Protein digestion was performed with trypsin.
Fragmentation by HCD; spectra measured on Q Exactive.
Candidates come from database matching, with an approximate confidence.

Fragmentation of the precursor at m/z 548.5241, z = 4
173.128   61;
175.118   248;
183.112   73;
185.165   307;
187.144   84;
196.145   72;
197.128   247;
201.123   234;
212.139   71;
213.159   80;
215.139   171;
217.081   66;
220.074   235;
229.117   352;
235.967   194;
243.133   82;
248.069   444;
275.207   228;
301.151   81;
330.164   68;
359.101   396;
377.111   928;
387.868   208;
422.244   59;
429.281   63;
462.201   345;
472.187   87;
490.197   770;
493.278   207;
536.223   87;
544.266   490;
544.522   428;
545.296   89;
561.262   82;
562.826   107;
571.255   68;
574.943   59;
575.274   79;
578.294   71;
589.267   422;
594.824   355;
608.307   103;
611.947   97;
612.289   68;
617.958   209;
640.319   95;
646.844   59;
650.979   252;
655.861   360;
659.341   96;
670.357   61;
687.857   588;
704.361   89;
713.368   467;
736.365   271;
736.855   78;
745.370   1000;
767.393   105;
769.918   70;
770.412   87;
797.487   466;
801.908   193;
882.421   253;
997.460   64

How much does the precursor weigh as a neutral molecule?
2190.067 Da, obtained as 4 × (m/z − 1.00728).

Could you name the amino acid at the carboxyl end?
Lysine [K].

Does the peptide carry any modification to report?
Yes, carbamidomethylation on C1 and oxidation on M17.

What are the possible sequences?
1. C[Carbamidomethyl]SEIVIDGEVRPLDDAM[Oxidation]KK - high

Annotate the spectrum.
275.207 y2
422.244 y3
493.278 y4
608.307 y5
545.296 y9 2+
594.824 y10 2+
659.341 y11 2+
687.857 y12 2+
745.370 y13 2+
801.908 y14 2+
248.069 b2
377.111 b3
490.197 b4
589.267 b5
429.281 y4-CH4SO
562.826 y10-CH4SO 2+
655.861 y12-CH4SO 2+
713.368 y13-CH4SO 2+
736.365 y13-H2O 2+
736.855 y13-NH3 2+
769.918 y14-CH4SO 2+
359.101 b3-H2O
472.187 b4-H2O
571.255 b5-H2O
220.074 a2
462.201 a4
544.266 parent-NH3 4+
185.165 int. IV-CO
201.123 int. ID-CO
213.159 int. IV
215.139 int. EI-CO
217.081 int. SE
229.117 int. ID
243.133 int. EI
330.164 int. SEI
770.412 y14-CH4SO 2+ isotope

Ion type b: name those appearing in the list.
b2, b3, b4 and b5.